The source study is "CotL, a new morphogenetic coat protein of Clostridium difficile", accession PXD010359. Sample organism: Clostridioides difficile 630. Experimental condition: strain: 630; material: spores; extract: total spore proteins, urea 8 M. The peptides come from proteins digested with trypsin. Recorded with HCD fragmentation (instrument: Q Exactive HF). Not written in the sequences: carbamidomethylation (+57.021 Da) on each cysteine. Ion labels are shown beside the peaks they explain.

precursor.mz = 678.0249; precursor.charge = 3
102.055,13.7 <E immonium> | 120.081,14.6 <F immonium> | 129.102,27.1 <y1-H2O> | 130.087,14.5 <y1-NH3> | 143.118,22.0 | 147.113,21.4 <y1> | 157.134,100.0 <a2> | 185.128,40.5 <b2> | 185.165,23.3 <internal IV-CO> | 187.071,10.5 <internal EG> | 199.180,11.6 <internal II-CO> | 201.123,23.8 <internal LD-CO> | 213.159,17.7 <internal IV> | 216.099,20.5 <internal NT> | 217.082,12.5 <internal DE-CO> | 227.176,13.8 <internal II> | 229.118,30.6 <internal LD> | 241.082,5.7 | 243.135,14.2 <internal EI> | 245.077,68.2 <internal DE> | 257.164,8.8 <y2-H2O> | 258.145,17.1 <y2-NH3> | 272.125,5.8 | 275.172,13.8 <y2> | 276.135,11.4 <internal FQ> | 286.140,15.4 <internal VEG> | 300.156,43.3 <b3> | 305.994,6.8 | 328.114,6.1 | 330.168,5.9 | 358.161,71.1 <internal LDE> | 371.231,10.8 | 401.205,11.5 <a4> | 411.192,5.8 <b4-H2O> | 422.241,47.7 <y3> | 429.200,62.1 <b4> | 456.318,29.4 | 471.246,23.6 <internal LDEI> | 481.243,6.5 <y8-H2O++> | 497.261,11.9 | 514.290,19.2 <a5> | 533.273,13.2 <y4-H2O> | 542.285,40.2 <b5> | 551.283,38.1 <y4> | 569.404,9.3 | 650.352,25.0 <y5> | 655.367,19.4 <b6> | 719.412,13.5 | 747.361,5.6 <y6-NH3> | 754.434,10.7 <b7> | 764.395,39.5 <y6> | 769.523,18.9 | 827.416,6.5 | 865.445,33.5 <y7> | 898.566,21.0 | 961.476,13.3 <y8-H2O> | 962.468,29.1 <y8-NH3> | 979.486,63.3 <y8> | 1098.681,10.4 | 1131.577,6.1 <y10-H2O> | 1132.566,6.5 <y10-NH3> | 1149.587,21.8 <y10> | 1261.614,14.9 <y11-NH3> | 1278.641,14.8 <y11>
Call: ALDEIIVEGINTNVEFQK
Assignment confidence: 99%
Could also be: nothing close
Mods: none
Calculated mass: 2031.0524 Da
Precursor mass error: +0.2 ppm
Matched intensity: 87%
Cleavages seen: 15 of 17
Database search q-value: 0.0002
Neutral mass: 2031.053 Da
Order not shown by the fragments: A1-L2, G9-I10